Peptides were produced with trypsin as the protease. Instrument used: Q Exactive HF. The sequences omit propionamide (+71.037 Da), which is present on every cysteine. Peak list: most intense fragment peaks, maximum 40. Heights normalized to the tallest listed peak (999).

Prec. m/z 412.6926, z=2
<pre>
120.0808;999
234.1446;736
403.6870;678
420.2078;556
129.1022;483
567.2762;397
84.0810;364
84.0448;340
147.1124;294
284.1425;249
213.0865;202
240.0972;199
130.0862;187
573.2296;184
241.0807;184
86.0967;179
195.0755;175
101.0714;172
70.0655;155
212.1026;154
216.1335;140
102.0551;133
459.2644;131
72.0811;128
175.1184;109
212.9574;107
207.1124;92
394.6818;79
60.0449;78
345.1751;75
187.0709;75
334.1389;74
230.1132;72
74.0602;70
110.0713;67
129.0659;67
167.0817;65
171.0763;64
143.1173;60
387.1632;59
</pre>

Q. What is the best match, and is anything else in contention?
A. QEFGESK
Est. probability: 99%

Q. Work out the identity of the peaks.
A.
120.0808	Imm-F
234.1446	y2
403.6870	p-H2O++
420.2078	y4
129.1022	y1-H2O
567.2762	y5
84.0810	Imm-K-NH3
84.0448	Imm-E-H2O
147.1124	y1
284.1425	y5++
240.0972	b2-H2O
130.0862	y1-NH3
573.2296	b5-H2O
241.0807	b2-NH3
101.0714	a1
216.1335	y2-H2O
102.0551	Imm-E
60.0449	Imm-S
345.1751	y3-H2O
187.0709	int GE
334.1389	int EFG
230.1132	a2
387.1632	b3-H2O

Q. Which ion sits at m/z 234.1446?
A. The peak at m/z 234.1446 belongs to y2, i.e. the last 2 residues (SK), charge 1+.

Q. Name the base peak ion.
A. The peak at m/z 120.0808 is assigned to Imm-F, which represents the immonium ion of phenylalanine.

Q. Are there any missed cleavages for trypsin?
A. It has none.